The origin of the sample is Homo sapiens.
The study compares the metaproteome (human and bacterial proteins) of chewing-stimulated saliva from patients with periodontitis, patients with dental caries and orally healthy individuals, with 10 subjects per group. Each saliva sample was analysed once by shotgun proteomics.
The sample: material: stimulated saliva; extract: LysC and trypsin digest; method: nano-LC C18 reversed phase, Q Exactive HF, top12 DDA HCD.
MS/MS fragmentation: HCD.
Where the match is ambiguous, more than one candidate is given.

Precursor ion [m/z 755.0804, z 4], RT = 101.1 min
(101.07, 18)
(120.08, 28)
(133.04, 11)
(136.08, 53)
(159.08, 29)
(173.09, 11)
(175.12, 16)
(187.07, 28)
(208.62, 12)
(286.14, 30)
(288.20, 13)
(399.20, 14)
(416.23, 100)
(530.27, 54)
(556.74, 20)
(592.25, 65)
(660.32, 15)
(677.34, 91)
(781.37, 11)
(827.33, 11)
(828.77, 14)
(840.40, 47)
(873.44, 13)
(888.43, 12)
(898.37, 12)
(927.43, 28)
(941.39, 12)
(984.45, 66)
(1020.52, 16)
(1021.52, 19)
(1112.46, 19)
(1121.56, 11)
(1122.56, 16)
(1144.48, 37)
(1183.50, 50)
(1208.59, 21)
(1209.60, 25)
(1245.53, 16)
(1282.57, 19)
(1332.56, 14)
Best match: DAVINHMC[Carbamidomethyl]GNAVSAGTSSTC[Carbamidomethyl]GSYFNPGSR [0.99]
Modifications: carbamidomethylation on C8 and carbamidomethylation on C20; Chemical formula: C122H189N39O45S3; Calculated monoisotopic mass: 3016.2862 Da; Explained intensity: 79%; Residues the ladder does not order: D1-A2, I4-M7, G9-N10, S13-S17, P26-S28
Annotated peaks: y1 +R (175.12), y4 +PGS (416.23), y4 2+ (208.62), y5 +N (530.27), y6 +F (677.34), y7 +Y (840.40), y8 +S (927.43), y9 +G (984.45), y10 +C[Carbamidomethyl] (1144.48), y11 +T (1245.53), y12 +S (1332.56), b2 +DA (187.07), b3 +V (286.14), b7 (781.37), b8 +C[Carbamidomethyl] (941.39), b10 +GN (1112.46), b10 2+ (556.74), b11 +A (1183.50), b11 2+ (592.25), b12 +V (1282.57), y4-NH3 (399.20), a2 (159.08), F immonium (120.08), C(cam) immonium (133.04), Y immonium (136.08)
Probably co-isolated: TAQSTFNDLQDLR, charge 2, m/z 754.87; its peaks: b2 (173.09), y2 (288.20), y7 (873.44), y8 (1020.52), y9 (1121.56), y10 (1208.59)